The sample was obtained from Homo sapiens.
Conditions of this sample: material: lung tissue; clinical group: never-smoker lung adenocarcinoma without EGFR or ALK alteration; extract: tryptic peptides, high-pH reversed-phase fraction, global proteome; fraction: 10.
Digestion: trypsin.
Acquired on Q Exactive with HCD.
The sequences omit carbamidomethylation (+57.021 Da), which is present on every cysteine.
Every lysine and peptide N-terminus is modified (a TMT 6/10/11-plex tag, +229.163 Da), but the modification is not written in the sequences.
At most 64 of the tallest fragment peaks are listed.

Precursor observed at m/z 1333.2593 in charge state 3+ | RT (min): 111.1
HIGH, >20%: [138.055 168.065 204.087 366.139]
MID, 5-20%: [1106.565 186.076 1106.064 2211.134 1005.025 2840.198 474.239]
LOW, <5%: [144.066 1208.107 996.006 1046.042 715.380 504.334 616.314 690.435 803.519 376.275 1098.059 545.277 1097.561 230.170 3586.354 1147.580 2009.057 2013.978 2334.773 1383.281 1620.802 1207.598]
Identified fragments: y1 +K = 376.28; y2 +Q = 504.33; y4 +SV = 690.44; y5 +I = 803.52; b2 +ED = 474.24; b3 +A = 545.28; b4 +A = 616.31; b5 +V = 715.38; HexNAc fragment = 138.06; HexNAc fragment = 144.07; HexNAc-2H2O = 168.07; HexNAc-H2O = 186.08; HexNAc = 204.09; HexHexNAc = 366.14; Y1^2 = 1106.06; Y2^2 = 1207.60; Y1 = 2211.13; whole tag = 230.17; Y1^2 M+1 = 1106.57; Y2^2 M+1 = 1208.11
Top candidate: EDAAVN(HexNAc5Hex6)CTDISVQK with an M+2 precursor, probability 90%
Modified residues: an N-glycan of composition HexNAc5Hex6 on N6
Chemical formula: C154[13C]8H269N25[15N]2O85S
Theoretical neutral mass: 3994.7487 Da
Backbone bonds with an ion: 8 of 13
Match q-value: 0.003
Species: Homo sapiens
Order not fixed by the main ion series: E1-D2, N6-D9, S11-V12